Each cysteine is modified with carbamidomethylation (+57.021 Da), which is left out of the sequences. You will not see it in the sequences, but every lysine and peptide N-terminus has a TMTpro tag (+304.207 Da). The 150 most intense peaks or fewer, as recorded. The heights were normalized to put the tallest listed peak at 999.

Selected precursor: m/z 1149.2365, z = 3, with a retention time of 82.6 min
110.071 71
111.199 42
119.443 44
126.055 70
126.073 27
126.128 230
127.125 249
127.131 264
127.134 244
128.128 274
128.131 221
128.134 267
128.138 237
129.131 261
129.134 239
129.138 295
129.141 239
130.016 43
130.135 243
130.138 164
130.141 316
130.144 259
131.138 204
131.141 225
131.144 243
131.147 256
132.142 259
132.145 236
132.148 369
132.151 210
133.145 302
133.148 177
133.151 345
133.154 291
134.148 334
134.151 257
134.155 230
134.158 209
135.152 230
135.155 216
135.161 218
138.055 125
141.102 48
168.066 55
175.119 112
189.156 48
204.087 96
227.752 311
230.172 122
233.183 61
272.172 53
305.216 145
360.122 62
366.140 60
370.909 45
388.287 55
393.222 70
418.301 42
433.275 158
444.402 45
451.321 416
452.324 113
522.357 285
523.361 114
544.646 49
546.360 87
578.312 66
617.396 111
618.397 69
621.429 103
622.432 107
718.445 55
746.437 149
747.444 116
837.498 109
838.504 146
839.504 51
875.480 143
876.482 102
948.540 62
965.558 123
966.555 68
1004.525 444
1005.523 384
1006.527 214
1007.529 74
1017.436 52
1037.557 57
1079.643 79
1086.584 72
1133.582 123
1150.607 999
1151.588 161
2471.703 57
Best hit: QLAEEEPM(ox)DTDQGNSMLSAIQSEVAK
Estimated confidence: tentative
Alternative assignments: QLAEEEPMDTDQGNSM(ox)LSAIQSEVAK (tentative)
The site of the modification is ambiguous.
Protein: Ubiquitin carboxyl-terminal hydrolase isozyme L5 (UCHL5, Q9Y5K5); Species: Homo sapiens
Interpreted peaks for the leading candidate:
126.128 reporter ion
127.125 reporter ion
127.131 reporter ion
127.134 reporter ion
128.128 reporter ion
128.131 reporter ion
128.134 reporter ion
128.138 reporter ion
129.131 reporter ion
129.134 reporter ion
129.138 reporter ion
129.141 reporter ion
130.135 reporter ion
130.138 reporter ion
130.141 reporter ion
130.144 reporter ion
131.138 reporter ion
131.141 reporter ion
131.144 reporter ion
131.147 reporter ion
132.142 reporter ion
132.145 reporter ion
132.148 reporter ion
132.151 reporter ion
133.145 reporter ion
133.148 reporter ion
133.151 reporter ion
133.154 reporter ion
134.148 reporter ion
134.151 reporter ion
134.155 reporter ion
134.158 reporter ion
135.152 reporter ion
135.155 reporter ion
135.161 reporter ion
305.216 intact tag
360.122 PM(ox)D internal
433.275 b1
451.321 y1
452.324 y1 13C
522.357 y2
523.361 y2 13C
546.360 b2
617.396 b3
618.397 b3 13C
621.429 y3
718.445 a4
746.437 b4
747.444 b4 13C
837.498 y5
875.480 b5
876.482 b5 13C
948.540 y6-NH3
965.558 y6
966.555 y6 13C
1004.525 b6
1005.523 b6 13C
1006.527 b6 13C2
1007.529 b6 13C3

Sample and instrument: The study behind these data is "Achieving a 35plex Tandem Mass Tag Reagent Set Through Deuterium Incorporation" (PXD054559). The sample is from Homo sapiens. Digestion protease: trypsin. Fragmentation technique: HCD.